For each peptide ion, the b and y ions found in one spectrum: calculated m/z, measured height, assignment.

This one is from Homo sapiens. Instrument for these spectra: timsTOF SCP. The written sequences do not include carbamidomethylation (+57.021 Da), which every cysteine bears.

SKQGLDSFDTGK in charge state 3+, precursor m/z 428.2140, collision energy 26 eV
<peaks>
305.1819|62 = y3
401.2143|100 = b4
420.2089|71 = y4
514.2984|71 = b5
534.2538|55 = y10++
567.2773|44 = y5
629.3253|65 = b6
654.3093|40 = y6
769.3363|86 = y7
</peaks>

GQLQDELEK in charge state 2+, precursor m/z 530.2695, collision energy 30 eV
<peaks>
276.1554|76 = y2
299.1714|100 = b3
389.2395|66 = y3
518.2820|50 = y4
633.3090|51 = y5
761.3676|58 = y6
784.3835|34 = b7
874.4517|76 = y7
913.4261|40 = b8
</peaks>

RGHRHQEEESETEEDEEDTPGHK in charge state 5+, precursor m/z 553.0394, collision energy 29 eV
<peaks>
284.1717|19 = y2
341.1932|32 = y3
438.2459|36 = y4
451.2286|34 = b7++
507.2899|15 = b4
514.2200|46 = y9++
515.7499|41 = b8++
539.2936|45 = y5
578.7413|37 = y10++
580.2712|100 = b9++
623.7872|35 = b10++
643.2626|34 = y11++
654.3206|33 = y6
688.3085|43 = b11++
738.8323|47 = b12++
772.4073|30 = b6
783.3632|17 = y7
803.3536|31 = b13++
912.4058|18 = y8
1027.4327|24 = y9
</peaks>

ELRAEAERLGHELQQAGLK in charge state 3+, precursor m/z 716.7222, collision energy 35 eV
<peaks>
260.1969|52 = y2
317.2183|49 = y3
388.2554|61 = y4
399.2350|45 = b3
470.2722|57 = b4
478.2514|64 = b8++
516.3140|58 = y5
631.8336|77 = b11++
696.3549|42 = b12++
752.8970|58 = b13++
757.4567|31 = y7
799.3945|27 = b7
875.4658|100 = y16++
880.9556|54 = b15++
886.4993|69 = y8
916.4741|32 = b16++
944.9849|62 = b17++
1001.5269|64 = b18++
1023.5582|7 = y9
1080.5796|42 = y10
</peaks>

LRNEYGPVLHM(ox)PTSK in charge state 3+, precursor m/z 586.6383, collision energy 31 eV
<peaks>
234.1448|47 = y2
367.1850|70 = b6++
432.2453|71 = y4
464.7497|11 = y8++
541.7868|49 = y10++
579.2807|46 = y5
590.3171|31 = b10++
676.3413|31 = b5
716.3396|38 = y6
733.3628|100 = b6
829.4236|45 = y7
929.4839|35 = b8
1042.5680|17 = b9
</peaks>